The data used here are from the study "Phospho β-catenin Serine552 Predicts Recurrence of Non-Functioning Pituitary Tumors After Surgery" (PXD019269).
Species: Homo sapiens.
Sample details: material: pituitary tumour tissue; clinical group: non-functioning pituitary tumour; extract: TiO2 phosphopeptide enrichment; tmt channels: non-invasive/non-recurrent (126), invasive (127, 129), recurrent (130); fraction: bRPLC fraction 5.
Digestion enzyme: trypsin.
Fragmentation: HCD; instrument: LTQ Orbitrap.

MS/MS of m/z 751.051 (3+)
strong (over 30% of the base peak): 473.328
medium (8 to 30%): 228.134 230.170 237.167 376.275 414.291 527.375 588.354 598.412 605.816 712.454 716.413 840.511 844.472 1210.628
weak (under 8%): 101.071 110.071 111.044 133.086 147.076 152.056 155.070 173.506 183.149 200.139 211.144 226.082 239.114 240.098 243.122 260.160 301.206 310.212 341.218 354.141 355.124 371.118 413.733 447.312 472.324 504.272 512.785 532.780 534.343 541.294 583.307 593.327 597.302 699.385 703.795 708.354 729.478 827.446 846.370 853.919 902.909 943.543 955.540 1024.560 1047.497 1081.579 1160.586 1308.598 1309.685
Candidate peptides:
1. [TMT6plex]-ALLANQDS[Phospho]GEVQQDPK[TMT6plex], very high
Calculated monoisotopic mass: 2250.1299 Da
Explained intensity: 69%
Cleavages seen: 13 of 15
From protein: Serine--tRNA ligase, mitochondrial (SARS2, Q9NP81)
Precursor neutral mass: 2250.131 Da
Residues the ladder does not order: S8-E10
Ion assignments: y1 at 376.275, y2 at 473.328, y2++ at 237.167, y3 at 588.354, y4 at 716.413, y5 at 844.472, y6 at 943.543, b1 at 301.206, b2 at 414.291, b3 at 527.375, b4 at 598.412, b5 at 712.454, b6 at 840.511, b7 at 955.540, b10 at 1308.598, y4-NH3 at 699.385, y5-NH3 at 827.446, y5-H2O++ at 413.733, b8-H3PO4 at 1024.560, b9-H3PO4 at 1081.579, b10-H3PO4 at 1210.628, b11-H3PO4 at 1309.685, int(VQ-CO) at 200.139, int(VQ) at 228.134, imm Q at 101.071, cleaved tag at 230.170